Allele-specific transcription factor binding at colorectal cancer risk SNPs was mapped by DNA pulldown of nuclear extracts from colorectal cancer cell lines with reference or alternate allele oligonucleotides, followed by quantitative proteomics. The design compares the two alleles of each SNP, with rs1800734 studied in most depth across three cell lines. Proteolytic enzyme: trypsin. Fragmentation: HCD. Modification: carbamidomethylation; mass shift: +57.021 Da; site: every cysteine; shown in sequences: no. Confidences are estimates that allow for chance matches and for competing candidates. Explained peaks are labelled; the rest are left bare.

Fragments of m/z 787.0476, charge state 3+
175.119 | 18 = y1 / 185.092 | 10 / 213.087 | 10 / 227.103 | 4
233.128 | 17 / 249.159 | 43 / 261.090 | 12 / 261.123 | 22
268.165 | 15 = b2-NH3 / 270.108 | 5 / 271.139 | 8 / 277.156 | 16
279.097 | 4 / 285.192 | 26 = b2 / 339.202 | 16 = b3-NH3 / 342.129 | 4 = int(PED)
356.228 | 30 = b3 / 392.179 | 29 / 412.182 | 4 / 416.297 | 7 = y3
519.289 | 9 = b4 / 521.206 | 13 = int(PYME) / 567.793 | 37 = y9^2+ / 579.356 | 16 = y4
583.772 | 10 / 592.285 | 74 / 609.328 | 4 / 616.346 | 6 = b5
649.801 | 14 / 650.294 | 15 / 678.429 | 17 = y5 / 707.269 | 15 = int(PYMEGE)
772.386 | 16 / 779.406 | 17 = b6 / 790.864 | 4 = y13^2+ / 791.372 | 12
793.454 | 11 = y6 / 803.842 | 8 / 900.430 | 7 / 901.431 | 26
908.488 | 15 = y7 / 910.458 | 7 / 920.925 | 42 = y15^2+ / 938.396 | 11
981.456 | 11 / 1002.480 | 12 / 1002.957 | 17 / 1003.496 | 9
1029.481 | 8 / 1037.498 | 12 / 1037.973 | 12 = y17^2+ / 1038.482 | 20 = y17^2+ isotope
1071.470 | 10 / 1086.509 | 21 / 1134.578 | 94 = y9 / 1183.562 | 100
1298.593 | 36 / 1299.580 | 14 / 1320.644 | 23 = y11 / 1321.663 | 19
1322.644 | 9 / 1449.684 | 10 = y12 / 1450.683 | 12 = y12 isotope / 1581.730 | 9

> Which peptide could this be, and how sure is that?
(+43.01)-IKAYPYMEGEPEDDVYLKR (high)
Likely interfering peptide: LYDPGQEYSEFVK (2+), giving b2 277.156, b3 392.179, y5 609.328, y6 772.386, y7 901.431, y8 1029.481, y9 1086.509, y10 1183.562, y11 1298.593